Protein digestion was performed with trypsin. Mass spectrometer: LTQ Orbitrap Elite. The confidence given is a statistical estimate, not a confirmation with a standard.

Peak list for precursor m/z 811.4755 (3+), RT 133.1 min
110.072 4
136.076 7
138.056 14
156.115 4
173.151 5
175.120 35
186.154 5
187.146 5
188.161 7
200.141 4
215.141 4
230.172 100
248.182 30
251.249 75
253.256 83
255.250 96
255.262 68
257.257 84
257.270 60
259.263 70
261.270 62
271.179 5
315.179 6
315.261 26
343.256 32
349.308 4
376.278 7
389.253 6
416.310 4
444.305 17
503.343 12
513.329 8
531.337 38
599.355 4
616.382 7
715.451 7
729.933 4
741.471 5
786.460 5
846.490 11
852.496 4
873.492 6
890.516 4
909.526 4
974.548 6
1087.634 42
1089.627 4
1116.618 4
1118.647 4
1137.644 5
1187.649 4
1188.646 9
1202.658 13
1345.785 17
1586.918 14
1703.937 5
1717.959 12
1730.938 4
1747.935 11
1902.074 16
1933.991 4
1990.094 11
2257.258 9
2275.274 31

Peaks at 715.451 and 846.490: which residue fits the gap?
The distance between the peaks is 131.039, which fits the residue mass of methionine (M), 131.040.

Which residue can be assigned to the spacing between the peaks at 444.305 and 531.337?
The interval measures 87.032 and matches serine (S), residue mass 87.032.

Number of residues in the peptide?
The peptide has 18 residues.

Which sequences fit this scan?
[TMT6plex]-LTSPTGSK[TMT6plex]DLQMVNITLR
ID confidence: 99%

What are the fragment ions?
175.12 y1, 230.17 tag ion, 271.18 y2-NH3, 315.26 a1, 343.26 b1, 389.25 y3, 416.31 a2, 444.31 b2, 503.34 a3, 513.33 b3-H2O, 531.34 b3, 599.36 y5-NH3, 616.38 y5, 715.45 y6, 729.93 b10++, 786.46 b6, 846.49 y7, 852.50 y13++, 873.49 b7, 974.55 y8, 1087.63 y9, 1202.66 y10, 1345.79 b9, 1586.92 b11, 1717.96 b12, 1902.07 y15

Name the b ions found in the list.
b1, b2, b3, b6, b7, b9, b10, b11 and b12.

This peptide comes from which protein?
Prohibitin (MGAL_10B003470, A0A8B6BJW5), residues 90 to 107.